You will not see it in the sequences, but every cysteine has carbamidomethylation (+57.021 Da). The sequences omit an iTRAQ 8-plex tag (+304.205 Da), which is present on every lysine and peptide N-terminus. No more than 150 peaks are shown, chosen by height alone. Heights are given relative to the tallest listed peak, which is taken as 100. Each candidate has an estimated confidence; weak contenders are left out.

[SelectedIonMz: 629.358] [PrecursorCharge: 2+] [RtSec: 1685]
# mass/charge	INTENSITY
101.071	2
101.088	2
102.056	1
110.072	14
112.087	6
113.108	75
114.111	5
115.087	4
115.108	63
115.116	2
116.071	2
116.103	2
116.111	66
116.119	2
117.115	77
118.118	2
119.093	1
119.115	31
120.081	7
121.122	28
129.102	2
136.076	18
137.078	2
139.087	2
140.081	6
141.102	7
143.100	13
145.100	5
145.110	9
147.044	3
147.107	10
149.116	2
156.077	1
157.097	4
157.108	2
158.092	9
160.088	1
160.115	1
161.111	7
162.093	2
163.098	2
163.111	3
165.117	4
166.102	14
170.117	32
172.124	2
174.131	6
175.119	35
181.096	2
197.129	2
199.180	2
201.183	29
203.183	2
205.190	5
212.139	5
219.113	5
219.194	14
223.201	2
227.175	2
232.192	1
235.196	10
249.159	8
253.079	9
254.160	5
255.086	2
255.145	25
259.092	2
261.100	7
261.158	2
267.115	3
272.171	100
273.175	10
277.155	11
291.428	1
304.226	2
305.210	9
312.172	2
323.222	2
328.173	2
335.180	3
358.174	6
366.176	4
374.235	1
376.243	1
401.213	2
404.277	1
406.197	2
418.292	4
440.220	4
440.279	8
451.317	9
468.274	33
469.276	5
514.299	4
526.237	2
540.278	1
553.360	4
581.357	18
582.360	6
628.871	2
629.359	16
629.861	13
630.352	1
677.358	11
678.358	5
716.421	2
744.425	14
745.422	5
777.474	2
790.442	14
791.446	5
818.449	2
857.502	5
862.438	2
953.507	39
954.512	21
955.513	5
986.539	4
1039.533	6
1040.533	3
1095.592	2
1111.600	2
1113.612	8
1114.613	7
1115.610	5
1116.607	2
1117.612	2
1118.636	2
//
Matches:
1. YIYIEPR (0.99)
Modified residues: only the fixed ones | Molecular formula: C53[13C]7H92N13[15N]O15 | Calculated mass: 1256.7072 Da | Backbone bonds with an ion: 6 of 6 | Protein match: Alpha-2-macroglobulin (Q6TAS2) | Protein's organism: Ctenopharyngodon idella | Neutral mass: 1256.701 Da | Order not shown by the fragments: none
Peak labels: y2 272.171, reporter 117.115, reporter 113.108, reporter 116.111, reporter 115.108, y1 175.119, b1 468.274, reporter 119.115, reporter 121.122, y2-NH3 255.145, Y immonium 136.076, b2 581.357, parent(2+) 629.359, b3 744.425, y6 790.442, parent(2+) iso1 629.861, int(IY) 277.155, y5 677.358, y2 iso1 273.175, y1-NH3 158.092, whole tag 305.210, a1 440.279, int(IY-CO) 249.159, b2 iso1 582.360, R-NH3 immonium 112.087, y5 iso1 678.358, b1 iso1 469.276, y6 iso1 791.446, y2-H2O 254.160, b3 iso1 745.422, reporter 114.111, b4 857.502, b5 986.539, a2 553.360, y4 514.299, a3 716.421, y3 401.213, reporter 116.103, reporter 116.119, Y immonium iso1 137.078, reporter 115.116, reporter 118.118, int(YIE) 406.197, y1-H2O 157.108, E immonium 102.056

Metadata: The protease used was trypsin. The instrument was Q Exactive.